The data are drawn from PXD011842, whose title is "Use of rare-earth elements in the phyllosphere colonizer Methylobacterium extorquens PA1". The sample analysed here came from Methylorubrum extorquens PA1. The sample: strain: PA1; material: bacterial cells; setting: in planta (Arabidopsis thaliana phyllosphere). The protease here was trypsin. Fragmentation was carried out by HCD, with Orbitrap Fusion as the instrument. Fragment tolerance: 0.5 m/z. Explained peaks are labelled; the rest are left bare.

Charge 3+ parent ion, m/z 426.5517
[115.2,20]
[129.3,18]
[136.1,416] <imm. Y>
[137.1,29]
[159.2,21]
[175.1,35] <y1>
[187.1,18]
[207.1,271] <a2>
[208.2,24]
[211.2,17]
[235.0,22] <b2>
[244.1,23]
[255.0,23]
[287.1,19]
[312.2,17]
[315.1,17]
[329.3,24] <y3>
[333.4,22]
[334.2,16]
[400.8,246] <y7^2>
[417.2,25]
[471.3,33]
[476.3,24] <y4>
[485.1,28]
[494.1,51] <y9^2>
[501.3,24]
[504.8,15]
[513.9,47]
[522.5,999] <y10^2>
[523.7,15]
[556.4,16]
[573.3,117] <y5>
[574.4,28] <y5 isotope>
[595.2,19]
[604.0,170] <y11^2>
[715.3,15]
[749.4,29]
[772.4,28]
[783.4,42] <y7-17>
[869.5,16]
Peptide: AYGGEARPFGPR [99%]
Modified residues: none | Monoisotopic mass: 1276.6313 Da | Share of listed intensity explained: 80% | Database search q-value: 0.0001 | Measured neutral mass: 1276.633 Da | Order not shown by the fragments: G4-E5, A6-R7, G10-P11